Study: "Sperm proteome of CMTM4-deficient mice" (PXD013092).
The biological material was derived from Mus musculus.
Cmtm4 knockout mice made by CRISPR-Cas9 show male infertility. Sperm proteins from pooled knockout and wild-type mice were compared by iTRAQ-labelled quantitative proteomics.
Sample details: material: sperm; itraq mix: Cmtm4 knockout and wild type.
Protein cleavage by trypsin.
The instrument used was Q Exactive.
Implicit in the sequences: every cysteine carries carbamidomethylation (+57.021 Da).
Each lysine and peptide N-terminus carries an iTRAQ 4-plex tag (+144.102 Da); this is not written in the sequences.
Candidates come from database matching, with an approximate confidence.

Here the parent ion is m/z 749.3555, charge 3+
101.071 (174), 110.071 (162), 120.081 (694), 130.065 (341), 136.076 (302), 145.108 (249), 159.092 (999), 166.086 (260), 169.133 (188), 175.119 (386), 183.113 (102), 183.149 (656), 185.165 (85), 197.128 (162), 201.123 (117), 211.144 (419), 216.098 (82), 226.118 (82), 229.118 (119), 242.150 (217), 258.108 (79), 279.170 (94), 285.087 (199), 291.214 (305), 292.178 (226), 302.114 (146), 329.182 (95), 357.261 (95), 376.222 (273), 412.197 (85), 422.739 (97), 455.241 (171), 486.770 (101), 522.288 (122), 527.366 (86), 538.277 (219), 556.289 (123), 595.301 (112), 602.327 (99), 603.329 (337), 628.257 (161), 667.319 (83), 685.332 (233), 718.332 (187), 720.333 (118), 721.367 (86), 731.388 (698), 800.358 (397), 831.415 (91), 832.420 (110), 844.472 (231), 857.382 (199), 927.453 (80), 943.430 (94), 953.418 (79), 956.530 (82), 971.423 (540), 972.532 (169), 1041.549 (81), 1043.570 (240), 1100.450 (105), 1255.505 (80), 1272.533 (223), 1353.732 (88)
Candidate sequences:
1. FYTEDGNWDLVGNNTPIF: high
Modifications: only the fixed ones
Chemical formula: C101[13C]3H144N23[15N]O32
Calculated mass: 2245.0449 Da
Mass error: -0.1 ppm
Bonds covered: 11 of 17
Cleavage: one end was not made by the enzyme
Interpreted peaks: 120.08 imm F, 136.08 imm Y, 145.11 tag ion, 159.09 imm W, 166.09 y1, 279.17 y2, 292.18 b1, 376.22 y3, 455.24 b2, 538.28 b3-18, 556.29 b3, 667.32 b4-18, 685.33 b4, 800.36 b5, 857.38 b6, 943.43 a7, 953.42 b7-18, 971.42 b7, 1255.51 b9-17, 1272.53 b9